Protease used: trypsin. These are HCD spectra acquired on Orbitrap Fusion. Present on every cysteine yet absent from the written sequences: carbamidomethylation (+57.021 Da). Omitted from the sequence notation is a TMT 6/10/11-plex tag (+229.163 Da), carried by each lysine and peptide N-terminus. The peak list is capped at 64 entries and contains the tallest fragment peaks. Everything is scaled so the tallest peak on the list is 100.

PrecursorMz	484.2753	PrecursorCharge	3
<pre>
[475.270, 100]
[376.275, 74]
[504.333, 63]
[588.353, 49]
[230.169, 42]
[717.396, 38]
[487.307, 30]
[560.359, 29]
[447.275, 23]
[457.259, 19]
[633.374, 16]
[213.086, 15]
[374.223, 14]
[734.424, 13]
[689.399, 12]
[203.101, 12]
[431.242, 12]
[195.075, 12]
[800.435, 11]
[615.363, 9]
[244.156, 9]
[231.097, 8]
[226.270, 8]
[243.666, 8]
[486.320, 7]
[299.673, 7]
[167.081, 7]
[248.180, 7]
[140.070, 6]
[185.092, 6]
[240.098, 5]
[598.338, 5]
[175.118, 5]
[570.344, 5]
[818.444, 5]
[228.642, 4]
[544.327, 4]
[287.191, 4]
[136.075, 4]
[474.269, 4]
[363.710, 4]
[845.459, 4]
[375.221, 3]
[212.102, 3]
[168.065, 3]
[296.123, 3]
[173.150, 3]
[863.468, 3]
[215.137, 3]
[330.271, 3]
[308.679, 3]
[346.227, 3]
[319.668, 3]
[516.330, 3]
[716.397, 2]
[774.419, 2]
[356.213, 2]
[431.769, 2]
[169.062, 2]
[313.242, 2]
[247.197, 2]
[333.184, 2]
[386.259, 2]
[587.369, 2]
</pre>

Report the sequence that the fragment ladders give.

The uncharged mass of the precursor at m/z 484.2753 (3+) is 1449.804 Da.

y series, C-terminal end first, starting from the mass of water plus a proton (19.018):
y1 376.275: +357.257 = K(+229.16)
y2 504.333: +128.058 = Q
y3 633.374: +129.041 = E
y4 734.424: +101.050 = T
y5 863.468: +129.044 = E
Delta (MH+ - last y): 587.34 = a stretch that the mass alone does not identify

b series | from N-terminus | start H+ (1.007):
b1 287.191: +286.184 = G with the terminal +229.16
b2 374.223: +87.032 = S
b3 475.270: +101.047 = T
b4 588.353: +113.083 = L/I
b5 717.396: +129.043 = E
b6 818.444: +101.048 = T
Delta mass, final b ion to full peptide (MH+ minus water): 614.36 = a stretch that the mass alone does not identify

matched_peptide = GSTIETEQK; calculated_mass = 1449.808 Da. The masses do not tell L from I, so that choice is not read from the ladders.

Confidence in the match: secure, 99%
Matched peaks: y1 at 376.275, y2 at 504.333, y3 at 633.374, y4 at 734.424, y5 at 863.468, b1 at 287.191, b2 at 374.223, b3 at 475.270, b4 at 588.353, b5 at 717.396, b6 at 818.444, y2-H2O at 486.320, y2-NH3 at 487.307, y2-NH3++ at 244.156, y3-H2O at 615.363, y3-NH3++ at 308.679, y5-H2O at 845.459, b2-H2O at 356.213, b3-H2O at 457.259, b4-H2O at 570.344, b6-H2O at 800.435, a2 at 346.227, a3 at 447.275, a4 at 560.359, a5 at 689.399, int ET-CO at 203.101, int ET-H2O at 213.086, int TI at 215.137, int ET at 231.097, cleaved tag at 230.169